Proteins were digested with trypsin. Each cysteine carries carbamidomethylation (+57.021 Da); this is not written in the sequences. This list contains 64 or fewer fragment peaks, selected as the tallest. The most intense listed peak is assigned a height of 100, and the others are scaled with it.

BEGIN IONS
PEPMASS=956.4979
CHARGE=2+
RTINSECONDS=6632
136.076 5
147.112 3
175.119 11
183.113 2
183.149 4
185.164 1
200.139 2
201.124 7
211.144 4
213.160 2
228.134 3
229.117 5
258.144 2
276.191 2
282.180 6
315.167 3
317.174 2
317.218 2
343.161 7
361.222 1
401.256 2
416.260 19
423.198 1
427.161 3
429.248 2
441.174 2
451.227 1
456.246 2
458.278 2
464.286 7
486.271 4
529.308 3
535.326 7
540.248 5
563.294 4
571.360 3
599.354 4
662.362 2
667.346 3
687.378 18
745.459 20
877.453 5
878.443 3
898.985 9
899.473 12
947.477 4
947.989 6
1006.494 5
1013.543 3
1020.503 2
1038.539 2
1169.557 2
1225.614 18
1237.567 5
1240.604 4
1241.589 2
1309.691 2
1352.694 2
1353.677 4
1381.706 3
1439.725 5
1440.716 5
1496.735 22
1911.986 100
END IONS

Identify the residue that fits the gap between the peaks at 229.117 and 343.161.
It works out to 114.044, which fits asparagine (N) (residue mass 114.043).

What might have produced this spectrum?
DLNISSNIRPDVGDLQR
Match probability: 99%

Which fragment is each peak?
1911.986 (precursor), 1496.735 (b(14)), 416.260 (y(3)), 687.378 (y(6)), 1225.614 (b(11)), 175.119 (y(1)), 898.985 (y(16)(2+)), 343.161 (b(3)), 201.124 (a(2)), 947.989 (precursor-17(2+)), 229.117 (b(2)), 1440.716 (y(13)-17 isotope), 1439.725 (y(13)-17), 1381.706 (b(13)), 1013.543 (b(9)), 315.167 (a(3)), 456.246 (b(4)), 1352.694 (y(12)-17), 1038.539 (y(9)-17)

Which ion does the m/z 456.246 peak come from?
The identity of the m/z 456.246 peak is b(4): the first 4 residues (DLNI), charge 1+.